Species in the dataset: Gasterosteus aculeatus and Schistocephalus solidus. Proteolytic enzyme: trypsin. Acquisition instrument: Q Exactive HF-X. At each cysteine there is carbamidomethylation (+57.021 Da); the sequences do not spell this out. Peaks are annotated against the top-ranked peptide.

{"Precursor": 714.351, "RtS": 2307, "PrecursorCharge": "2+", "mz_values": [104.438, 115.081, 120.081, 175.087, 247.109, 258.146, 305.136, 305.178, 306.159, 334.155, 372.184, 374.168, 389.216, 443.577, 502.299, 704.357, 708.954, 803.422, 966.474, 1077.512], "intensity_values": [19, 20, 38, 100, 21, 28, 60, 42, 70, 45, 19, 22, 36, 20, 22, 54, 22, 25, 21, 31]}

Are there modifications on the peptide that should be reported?
The answer is no.

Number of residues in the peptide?
11 residues.

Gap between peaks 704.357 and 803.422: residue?
The match is valine (V): gap 99.065, residue mass 99.068.

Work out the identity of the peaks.
389.216 (y3 +NQK); 502.299 (y4 +L); 704.357 (y6 +SD); 803.422 (y7 +V); 966.474 (y8 +Y); 334.155 (b2 +FW); 258.146 (y2-NH3); 372.184 (y3-NH3); 1077.512 (y9-NH3); 306.159 (a2); 120.081 (immonium F)

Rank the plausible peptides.
1. FWQYVSDLNQK 99%

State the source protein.
Apolipoprotein Eb (A0AAQ4REW2, Gasterosteus aculeatus), residues 37 to 47 (other genes whose proteins hold it: 1).

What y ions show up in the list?
y3, y4, y6, y7 and y8.